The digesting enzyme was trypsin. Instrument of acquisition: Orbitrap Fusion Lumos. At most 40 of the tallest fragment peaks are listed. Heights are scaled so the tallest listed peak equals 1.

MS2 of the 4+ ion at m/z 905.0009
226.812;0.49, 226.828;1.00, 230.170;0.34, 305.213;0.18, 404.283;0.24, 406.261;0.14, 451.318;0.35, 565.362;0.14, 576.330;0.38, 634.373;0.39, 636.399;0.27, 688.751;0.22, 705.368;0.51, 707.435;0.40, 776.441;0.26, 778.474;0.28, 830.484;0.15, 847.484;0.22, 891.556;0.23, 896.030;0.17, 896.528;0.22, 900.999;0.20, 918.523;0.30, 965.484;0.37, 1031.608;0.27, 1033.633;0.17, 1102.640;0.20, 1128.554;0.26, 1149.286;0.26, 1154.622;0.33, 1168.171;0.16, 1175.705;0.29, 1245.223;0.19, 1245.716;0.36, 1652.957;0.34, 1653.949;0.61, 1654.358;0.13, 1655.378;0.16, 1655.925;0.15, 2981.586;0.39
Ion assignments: 305.213 intact tag | 404.283 b1 | 451.318 y1 | 576.330 b3 | 688.751 y9+++ | 705.368 b4 | 830.484 y13+++ | 965.484 b6 | 1128.554 b7 | 1245.223 y13++ | 1245.716 y13++ 13C
ID: [TMTpro]-VGDEPYYPVNDNK[TMTpro]NMELFK[TMTpro]K[TMTpro], 90%
Chemical formula: C140[13C]28H262N30[15N]8O46S | Error: -0.2 ppm | Backbone bonds with an ion: 7 of 19 | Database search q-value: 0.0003 | Measured neutral mass: 3615.974 Da
Probable co-eluting peptide: [TMTpro]-TLDAAAALAAANK[TMTpro] (2+, m/z 905.04): 565.362 y2 | 634.373 b3 | 636.399 y3 | 707.435 y4 | 776.441 b5 | 778.474 y5 | 847.484 b6 | 891.556 y6 | 918.523 b7 | 1031.608 b8 | 1033.633 y8 | 1102.640 b9 | 1175.705 y10